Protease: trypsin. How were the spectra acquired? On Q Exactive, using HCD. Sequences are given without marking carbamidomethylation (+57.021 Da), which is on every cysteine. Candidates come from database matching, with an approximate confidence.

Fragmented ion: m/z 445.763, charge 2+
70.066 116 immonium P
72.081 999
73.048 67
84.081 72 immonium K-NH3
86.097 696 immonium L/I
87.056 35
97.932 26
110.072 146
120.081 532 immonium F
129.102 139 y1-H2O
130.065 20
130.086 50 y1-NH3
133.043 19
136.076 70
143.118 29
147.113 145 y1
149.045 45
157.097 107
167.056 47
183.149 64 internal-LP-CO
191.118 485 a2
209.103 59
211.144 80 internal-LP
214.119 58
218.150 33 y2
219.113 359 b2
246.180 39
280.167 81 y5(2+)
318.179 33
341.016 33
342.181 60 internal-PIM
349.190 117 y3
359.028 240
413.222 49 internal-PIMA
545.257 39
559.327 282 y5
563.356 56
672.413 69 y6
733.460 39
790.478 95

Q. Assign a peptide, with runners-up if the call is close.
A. AFLPIMAK
Certainty: 0.99
Not ruled out: none

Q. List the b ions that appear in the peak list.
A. b2.

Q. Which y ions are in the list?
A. y1, y2, y3, y5 and y6.

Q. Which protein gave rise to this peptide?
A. Glucosyltransferase 24 catalytic domain-containing protein (NEMVEDRAFT_v1g135928, A7SWY1), residues 61 to 68; the same sequence is also encoded elsewhere (other genes: 1).

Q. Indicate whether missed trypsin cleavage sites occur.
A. It has none.